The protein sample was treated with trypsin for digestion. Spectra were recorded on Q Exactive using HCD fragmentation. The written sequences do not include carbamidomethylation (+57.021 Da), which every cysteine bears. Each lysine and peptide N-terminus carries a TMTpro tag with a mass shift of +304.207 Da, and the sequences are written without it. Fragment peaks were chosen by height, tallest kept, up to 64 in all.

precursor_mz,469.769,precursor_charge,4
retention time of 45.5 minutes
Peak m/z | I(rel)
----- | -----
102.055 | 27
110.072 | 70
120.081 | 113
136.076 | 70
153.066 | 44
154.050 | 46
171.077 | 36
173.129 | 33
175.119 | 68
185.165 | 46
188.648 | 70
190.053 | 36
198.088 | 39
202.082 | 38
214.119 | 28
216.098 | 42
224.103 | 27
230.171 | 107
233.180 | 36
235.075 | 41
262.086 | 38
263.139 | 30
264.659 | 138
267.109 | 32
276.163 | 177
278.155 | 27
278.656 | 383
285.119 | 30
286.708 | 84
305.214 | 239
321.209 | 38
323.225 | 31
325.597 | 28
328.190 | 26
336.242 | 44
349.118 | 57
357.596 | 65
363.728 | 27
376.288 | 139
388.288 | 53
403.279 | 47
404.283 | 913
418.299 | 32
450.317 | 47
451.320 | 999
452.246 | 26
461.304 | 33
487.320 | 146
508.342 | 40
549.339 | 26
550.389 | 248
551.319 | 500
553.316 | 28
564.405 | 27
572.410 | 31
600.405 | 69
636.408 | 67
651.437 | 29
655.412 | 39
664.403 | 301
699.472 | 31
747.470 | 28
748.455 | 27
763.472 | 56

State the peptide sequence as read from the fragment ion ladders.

Neutral precursor mass: 1875.047 Da, from m/z 469.769 at charge 4+.

y fragments, read from the C-terminus, starting with one water and one proton (19.018):
y1 451.320: +432.302 = K(+304.21)
y2 550.389: +99.069 = V
y3 651.437: +101.048 = T
Intact peptide (MH+) less the final y ion: 1224.62 = a gap, not read here

b series read N-terminus first; origin at a proton (1.007):
b1 404.283: +403.276 = V with the terminal +304.21
b2 551.319: +147.036 = M(+15.99)
b3 664.403: +113.084 = L/I
b4 763.472: +99.069 = V

Across the two ladders, b 763.472 to the complement of y 651.437: 462.15 = a gap, not read here

The steps fix VM[Oxidation]LV[462.15]TVK, where a mass stands for residues that they leave open. L = Leu or Ile.

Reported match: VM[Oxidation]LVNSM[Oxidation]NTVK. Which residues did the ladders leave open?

NSM[Oxidation]N weighs 462.153, for the gap of 462.15.
Peptide mass: 1875.045 Da (calculated).

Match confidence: 99%
Fragment ions: y1 at 451.320; b1 at 404.283; b2 at 551.319; b3 at 664.403; y2 at 550.389; intact tag at 305.214; b2-CH4SO at 487.320; a1 at 376.288; b3-CH4SO at 600.405; a3 at 636.408; internal-NSM[Oxidation] at 349.118; b4 at 763.472; internal-NT at 216.098; internal-SM[Oxidation] at 235.075; internal-NT-H2O at 198.088; internal-M[Oxidation]N at 262.086; internal-NS at 202.082; b4-CH4SO at 699.472; y3 at 651.437; y4-H2O at 747.470; internal-VN at 214.119; y4-NH3 at 748.455